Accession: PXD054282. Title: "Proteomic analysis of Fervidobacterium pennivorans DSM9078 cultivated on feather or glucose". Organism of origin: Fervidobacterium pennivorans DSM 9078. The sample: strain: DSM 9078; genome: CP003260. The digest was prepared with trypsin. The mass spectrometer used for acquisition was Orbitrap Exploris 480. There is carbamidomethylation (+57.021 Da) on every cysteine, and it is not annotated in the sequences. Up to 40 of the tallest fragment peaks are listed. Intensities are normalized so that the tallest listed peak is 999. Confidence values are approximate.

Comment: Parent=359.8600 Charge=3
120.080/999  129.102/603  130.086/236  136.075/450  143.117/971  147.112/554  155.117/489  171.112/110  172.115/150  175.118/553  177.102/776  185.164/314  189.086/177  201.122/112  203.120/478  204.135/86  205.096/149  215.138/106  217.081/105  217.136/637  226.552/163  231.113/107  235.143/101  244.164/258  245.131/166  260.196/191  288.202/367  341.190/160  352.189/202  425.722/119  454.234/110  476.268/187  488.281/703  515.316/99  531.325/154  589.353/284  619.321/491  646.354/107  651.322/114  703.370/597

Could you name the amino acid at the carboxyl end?
Residue: arginine (R).

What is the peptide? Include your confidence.
GIGFGDEVKR [very strong, 99%]

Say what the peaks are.
imm(F) (120.080), a2 (143.117), b2 (171.112), y1 (175.118), y6++ (352.189), y7++ (425.722), y8++ (454.234), y4 (531.325), y5 (646.354), y6 (703.370)

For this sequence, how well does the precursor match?
The deviation from the calculated m/z of 359.8611 is -3.0 ppm.

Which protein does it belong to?
Glutamyl-tRNA(Gln) amidotransferase subunit A (gatA, H9UEJ7), residues 332 to 341.

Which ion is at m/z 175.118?
Identity of m/z 175.118: y1 - the last residue (R), charge 1+.